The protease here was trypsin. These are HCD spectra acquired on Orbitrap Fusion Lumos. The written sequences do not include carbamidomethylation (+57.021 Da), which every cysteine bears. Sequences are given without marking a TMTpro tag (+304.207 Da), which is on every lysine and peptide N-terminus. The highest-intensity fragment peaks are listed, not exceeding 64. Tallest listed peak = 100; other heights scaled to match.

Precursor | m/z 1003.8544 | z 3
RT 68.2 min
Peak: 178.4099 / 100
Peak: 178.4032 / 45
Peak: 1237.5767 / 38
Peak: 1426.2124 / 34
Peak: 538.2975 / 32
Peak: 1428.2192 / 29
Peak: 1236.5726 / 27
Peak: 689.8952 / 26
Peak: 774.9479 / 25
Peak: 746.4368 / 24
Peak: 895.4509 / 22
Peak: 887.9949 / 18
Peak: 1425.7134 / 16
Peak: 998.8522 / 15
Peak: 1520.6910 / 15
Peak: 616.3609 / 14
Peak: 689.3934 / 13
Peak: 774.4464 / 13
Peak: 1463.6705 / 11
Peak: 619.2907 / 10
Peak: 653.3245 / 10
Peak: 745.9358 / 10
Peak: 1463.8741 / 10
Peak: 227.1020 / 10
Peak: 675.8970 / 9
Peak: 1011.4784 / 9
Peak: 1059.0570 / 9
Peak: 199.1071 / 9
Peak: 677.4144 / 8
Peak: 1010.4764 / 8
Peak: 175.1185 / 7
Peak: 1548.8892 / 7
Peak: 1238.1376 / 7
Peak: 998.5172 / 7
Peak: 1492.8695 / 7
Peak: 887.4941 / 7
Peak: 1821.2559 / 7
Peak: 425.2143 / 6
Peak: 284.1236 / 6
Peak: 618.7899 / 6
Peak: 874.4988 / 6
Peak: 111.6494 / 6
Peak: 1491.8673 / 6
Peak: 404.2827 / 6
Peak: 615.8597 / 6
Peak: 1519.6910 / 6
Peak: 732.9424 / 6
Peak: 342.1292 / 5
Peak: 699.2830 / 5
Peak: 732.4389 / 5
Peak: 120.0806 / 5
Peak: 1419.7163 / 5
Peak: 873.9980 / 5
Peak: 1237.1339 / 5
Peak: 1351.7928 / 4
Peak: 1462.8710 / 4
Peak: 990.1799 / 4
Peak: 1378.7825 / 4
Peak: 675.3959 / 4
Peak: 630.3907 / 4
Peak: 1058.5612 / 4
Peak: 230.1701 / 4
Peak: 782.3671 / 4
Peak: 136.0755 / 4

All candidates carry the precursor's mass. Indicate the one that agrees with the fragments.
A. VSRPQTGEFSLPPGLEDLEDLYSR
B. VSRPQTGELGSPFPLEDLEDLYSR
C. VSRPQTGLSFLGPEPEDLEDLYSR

C
Matched b and y ions by option: 8 for A, 8 for B and 16 for C.

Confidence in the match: very high, 99%
Labelled peaks: y1 at 175.1185, y3 at 425.2143, y4 at 538.2975, y5 at 653.3245, y6 at 782.3671, y7 at 895.4509, y8 at 1010.4764, y10 at 1236.5726, y10²⁺ at 618.7899, y13 at 1519.6910, b1 at 404.2827, b9²⁺ at 615.8597, b10²⁺ at 689.3934, b11²⁺ at 745.9358, b12²⁺ at 774.4464, b14²⁺ at 887.4941, b3-NH3 at 630.3907, GPE internal at 284.1236, PED internal at 342.1292, PEDLED internal at 699.2830, immonium F at 120.0806, immonium Y at 136.0755, y8 13C at 1011.4784, y10 13C at 1237.5767